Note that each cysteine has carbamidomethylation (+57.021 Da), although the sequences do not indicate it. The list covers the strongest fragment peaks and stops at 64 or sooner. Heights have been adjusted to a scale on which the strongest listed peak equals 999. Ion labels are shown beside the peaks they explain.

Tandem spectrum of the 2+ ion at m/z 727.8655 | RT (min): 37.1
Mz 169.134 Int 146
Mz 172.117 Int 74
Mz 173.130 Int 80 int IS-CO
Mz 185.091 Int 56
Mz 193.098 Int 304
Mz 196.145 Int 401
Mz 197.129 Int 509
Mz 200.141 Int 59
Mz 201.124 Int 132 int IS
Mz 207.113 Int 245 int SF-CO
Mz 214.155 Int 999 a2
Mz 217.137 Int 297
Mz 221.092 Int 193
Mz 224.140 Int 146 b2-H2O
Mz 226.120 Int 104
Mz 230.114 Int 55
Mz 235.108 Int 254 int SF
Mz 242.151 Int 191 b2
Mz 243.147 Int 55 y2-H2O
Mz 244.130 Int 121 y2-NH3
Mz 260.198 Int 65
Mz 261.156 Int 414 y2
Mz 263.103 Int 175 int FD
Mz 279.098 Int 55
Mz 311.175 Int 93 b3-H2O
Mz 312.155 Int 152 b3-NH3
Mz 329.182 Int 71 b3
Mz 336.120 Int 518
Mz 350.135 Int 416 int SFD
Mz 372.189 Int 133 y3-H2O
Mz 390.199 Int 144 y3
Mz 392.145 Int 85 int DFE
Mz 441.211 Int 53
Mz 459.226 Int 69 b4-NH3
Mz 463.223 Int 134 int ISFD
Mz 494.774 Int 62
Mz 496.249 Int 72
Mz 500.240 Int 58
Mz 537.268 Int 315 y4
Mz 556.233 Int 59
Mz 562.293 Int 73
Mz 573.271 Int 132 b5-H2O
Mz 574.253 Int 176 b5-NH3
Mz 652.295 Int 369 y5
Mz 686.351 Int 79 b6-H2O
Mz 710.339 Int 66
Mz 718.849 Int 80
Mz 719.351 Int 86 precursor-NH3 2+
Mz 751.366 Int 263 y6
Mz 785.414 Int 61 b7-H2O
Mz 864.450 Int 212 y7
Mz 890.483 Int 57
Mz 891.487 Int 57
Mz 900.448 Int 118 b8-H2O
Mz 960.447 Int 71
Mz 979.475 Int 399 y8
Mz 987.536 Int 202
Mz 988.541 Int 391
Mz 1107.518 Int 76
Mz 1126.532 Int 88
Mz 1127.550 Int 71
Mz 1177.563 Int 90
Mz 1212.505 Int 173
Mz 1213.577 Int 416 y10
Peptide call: QISFDLVDFENK
Certainty: confident
Could also be: nothing close
Formula: C66H99N15O22 | Precursor mass error: +5.2 ppm | Share of listed intensity explained: 59% | Measured neutral mass: 1453.716 Da

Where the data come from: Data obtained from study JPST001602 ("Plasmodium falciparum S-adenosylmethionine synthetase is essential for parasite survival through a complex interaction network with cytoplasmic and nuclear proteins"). Experimental condition: organism: Plasmodium falciparum; strain: NF54; extract: streptavidin pull-down of biotinylated proteins; method: nanoLC-MS/MS Orbitrap Exploris 480 DDA positive mode. Protein digestion was performed with trypsin. The peptide ions were fragmented by HCD.